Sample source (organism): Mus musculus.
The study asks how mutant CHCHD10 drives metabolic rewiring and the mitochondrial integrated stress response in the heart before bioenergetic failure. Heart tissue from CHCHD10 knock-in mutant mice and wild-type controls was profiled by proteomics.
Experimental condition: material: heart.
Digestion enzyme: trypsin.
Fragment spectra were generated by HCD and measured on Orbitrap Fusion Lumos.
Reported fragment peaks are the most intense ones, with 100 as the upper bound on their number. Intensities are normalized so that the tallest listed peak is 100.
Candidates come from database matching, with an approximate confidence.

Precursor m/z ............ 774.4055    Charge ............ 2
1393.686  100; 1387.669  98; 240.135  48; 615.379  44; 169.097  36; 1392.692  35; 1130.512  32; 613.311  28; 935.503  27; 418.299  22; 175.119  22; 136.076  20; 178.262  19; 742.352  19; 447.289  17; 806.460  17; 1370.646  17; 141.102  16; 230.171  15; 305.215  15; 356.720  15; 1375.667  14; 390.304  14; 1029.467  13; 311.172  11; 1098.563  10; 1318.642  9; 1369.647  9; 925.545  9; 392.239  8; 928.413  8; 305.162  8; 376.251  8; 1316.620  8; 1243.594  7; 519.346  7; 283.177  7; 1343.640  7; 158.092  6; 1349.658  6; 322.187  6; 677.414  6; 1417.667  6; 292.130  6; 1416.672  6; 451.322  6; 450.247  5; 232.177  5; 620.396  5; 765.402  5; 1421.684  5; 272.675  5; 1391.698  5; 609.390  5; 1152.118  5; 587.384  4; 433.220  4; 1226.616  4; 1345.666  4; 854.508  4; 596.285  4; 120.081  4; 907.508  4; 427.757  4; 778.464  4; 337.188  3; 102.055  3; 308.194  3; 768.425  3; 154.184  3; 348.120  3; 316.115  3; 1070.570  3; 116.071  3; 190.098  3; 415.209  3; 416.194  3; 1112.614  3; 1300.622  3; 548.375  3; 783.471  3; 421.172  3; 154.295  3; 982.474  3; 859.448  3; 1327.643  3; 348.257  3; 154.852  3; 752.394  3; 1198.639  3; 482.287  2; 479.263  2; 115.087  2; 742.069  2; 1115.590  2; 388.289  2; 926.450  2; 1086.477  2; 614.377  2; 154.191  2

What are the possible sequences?
#1 [TMTpro]-LTTGEEYQFR (secure)

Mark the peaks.
175.119  y1
322.187  y2
450.247  y3
613.311  y4
742.352  y5
928.413  y7
1029.467  y8
1130.512  y9
418.299  b1
519.346  b2
620.396  b3
677.414  b4
806.460  b5
935.503  b6
1098.563  b7
1226.616  b8
158.092  y1-NH3
305.162  y2-NH3
433.220  y3-NH3
596.285  y4-NH3
390.304  a1
778.464  a5
907.508  a6
1070.570  a7
765.402  p-H2O^2
316.115  int GEE
421.172  int EYQ
102.055  imm. E
120.081  imm. F
136.076  imm. Y
305.215  whole tag

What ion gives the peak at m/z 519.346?
m/z 519.346: b2, the first 2 residues (LT), charge 1+.

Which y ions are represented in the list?
y1, y2, y3, y4, y5, y7, y8 and y9.

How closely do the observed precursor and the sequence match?
Since the calculated m/z is 774.4049, the error works out to +0.8 ppm.